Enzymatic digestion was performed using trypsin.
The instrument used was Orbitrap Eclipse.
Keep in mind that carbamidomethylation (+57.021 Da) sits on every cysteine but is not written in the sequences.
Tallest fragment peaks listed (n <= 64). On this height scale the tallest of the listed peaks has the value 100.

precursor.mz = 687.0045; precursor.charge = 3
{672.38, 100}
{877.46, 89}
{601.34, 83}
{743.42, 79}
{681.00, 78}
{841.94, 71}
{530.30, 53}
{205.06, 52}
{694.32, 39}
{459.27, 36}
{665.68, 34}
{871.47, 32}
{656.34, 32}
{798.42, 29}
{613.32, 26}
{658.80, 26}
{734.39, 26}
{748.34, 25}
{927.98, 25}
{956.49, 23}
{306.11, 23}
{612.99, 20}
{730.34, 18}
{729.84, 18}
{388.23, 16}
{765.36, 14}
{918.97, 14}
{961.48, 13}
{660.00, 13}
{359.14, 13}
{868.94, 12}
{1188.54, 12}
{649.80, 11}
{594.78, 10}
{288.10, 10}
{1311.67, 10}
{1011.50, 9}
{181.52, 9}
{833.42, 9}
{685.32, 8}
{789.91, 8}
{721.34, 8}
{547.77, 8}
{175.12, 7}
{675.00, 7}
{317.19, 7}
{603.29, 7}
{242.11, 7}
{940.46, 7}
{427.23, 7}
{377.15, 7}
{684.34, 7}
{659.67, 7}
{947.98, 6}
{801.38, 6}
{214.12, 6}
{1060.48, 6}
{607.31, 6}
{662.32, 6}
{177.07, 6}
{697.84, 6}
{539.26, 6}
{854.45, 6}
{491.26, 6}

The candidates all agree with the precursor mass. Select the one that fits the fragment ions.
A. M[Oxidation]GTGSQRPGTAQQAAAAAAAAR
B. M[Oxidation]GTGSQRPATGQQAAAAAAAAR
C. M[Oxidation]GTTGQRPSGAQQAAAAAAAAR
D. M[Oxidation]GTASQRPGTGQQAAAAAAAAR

It is D, M[Oxidation]GTASQRPGTGQQAAAAAAAAR. Counting the matched b and y ions gives 21 for A, 21 for B, 26 for C and 28 for D.

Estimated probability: 0.90
Labelled peaks: 175.12 y(1) +R, 317.19 y(3) +AA, 388.23 y(4) +A, 459.27 y(5) +A, 530.30 y(6) +A, 601.34 y(7) +A, 672.38 y(8) +A, 743.42 y(9) +A, 871.47 y(10) +Q, 1311.67 y(15), 656.34 y(15)++, 734.39 y(16)++ +R, 798.42 y(17)++ +Q, 841.94 y(18)++ +S, 877.46 y(19)++ +A, 927.98 y(20)++ +T, 956.49 y(21)++ +G, 205.06 b(2) +M[Oxidation]G, 306.11 b(3) +T, 377.15 b(4) +A, 748.34 b(7) +SQR, 1060.48 b(11), 1188.54 b(12) +Q, 594.78 b(12)++, 658.80 b(13)++ +Q, 694.32 b(14)++ +A, 729.84 b(15)++ +A, 765.36 b(16)++ +A, 854.45 y(10)-NH3, 789.91 y(17)-NH3++, 833.42 y(18)-NH3++, 868.94 y(19)-NH3++, 918.97 y(20)-H2O++, 947.98 y(21)-NH3++, 242.11 b(3)-CH4SO, 288.10 b(3)-H2O, 359.14 b(4)-H2O, 684.34 b(7)-CH4SO, 649.80 b(13)-H2O++, 685.32 b(14)-H2O++, 177.07 a(2), 665.68 precursor-CH4SO+++, 681.00 precursor-H2O+++, 214.12 internal AAA, 730.34 b(15)++ isotope